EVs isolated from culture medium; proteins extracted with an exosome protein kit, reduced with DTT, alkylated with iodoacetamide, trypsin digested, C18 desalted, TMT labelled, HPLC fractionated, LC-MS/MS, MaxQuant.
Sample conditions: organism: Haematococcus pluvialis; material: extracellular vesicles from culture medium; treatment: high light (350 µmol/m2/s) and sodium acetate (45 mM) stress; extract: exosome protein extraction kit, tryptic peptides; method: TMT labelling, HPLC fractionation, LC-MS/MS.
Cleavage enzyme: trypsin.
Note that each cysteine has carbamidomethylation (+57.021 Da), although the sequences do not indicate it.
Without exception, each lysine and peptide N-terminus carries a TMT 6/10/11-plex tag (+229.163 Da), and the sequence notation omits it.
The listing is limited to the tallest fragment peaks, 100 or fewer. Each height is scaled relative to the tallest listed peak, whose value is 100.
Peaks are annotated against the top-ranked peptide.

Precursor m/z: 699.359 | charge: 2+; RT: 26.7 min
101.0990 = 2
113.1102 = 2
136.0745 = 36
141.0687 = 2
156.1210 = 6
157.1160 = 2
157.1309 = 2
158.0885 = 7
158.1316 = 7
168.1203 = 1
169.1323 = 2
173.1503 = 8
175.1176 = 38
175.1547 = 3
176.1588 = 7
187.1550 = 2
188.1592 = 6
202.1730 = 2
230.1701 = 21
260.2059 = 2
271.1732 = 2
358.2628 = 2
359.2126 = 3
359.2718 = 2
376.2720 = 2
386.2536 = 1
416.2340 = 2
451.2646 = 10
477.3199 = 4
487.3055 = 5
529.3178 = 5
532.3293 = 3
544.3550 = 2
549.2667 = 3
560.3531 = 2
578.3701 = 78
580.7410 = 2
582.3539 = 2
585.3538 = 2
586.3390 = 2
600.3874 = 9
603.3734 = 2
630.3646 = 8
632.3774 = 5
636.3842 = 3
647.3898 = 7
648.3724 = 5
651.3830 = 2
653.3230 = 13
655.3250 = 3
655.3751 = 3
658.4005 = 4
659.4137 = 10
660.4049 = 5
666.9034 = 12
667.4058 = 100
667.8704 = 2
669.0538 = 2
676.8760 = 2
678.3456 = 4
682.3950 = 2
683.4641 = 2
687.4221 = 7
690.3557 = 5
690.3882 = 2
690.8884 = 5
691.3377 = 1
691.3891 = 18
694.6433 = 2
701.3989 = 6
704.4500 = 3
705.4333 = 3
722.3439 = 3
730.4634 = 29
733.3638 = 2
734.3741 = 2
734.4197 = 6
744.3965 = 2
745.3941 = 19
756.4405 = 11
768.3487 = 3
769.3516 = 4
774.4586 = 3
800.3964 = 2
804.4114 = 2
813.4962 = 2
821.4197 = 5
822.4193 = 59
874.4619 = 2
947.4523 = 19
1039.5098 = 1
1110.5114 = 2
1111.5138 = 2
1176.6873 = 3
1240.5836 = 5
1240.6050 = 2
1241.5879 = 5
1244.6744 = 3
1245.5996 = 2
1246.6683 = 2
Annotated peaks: 136.0745 is immonium Y; 175.1176 is y1; 230.1701 is cleaved tag; 271.1732 is y2-NH3; 359.2126 is b1; 416.2340 is b2; 451.2646 is y3; 529.3178 is b3; 549.2667 is y4-NH3; 630.3646 is b4; 653.3230 is y5; 690.3557 is prec-H2O^2+; 745.3941 is b5; 768.3487 is y6; 947.4523 is b7; 1039.5098 is y9; 1110.5114 is b8; 1111.5138 is b8 M+1
Possible sequences:
1) EGLTN(deam)SDYIR (prob. 0.99)
Modified residues: deamidation on N5; Bonds covered: 8 of 9; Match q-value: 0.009; Precursor neutral mass: 1396.703 Da; Stretches of unproven order: S6-D7